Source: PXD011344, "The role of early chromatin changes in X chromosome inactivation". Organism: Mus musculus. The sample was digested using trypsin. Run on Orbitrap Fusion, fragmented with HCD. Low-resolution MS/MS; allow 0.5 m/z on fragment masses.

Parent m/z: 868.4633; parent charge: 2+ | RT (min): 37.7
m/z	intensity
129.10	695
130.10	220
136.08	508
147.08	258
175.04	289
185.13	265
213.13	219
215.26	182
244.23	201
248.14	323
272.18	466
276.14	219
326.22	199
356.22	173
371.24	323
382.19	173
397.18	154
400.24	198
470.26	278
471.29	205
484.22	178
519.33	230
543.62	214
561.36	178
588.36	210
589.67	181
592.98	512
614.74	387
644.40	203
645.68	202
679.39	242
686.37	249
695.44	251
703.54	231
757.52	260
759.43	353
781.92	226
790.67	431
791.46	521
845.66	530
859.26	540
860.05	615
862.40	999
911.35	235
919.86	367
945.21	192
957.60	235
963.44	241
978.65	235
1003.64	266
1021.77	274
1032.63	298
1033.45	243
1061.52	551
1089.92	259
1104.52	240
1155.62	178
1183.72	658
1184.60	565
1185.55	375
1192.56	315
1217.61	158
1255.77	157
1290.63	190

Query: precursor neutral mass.
It comes to 1734.912 Da, via (m/z − 1.00728) × 2.

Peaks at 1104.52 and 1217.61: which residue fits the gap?
Observed 113.09, residue mass 113.08, matched to leucine or isoleucine (L/I).

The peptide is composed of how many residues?
Its length is 18 residues.

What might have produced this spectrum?
RDASASLSGTSALTGLTK
Est. probability: 99%

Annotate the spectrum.
147.08 [y1], 248.14 [y2], 519.33 [y5], 703.54 [y7], 272.18 [b2], 588.36 [b6], 845.66 [b9], 1104.52 [b12], 1217.61 [b13], 326.22 [b3-NH3], 484.22 [b5-NH3], 244.23 [a2], 129.10 [a1 or y1-H2O], 790.67 [y8 or y17++], 859.26 [prec-H2O++]

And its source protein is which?
Integrator complex subunit 1 (Ints1, Q6P4S8), residues 59 to 76.

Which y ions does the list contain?
y1, y2, y5 and y7.

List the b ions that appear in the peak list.
b2, b6, b9, b12 and b13.

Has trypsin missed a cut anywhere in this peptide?
Uncut after R1; total 1.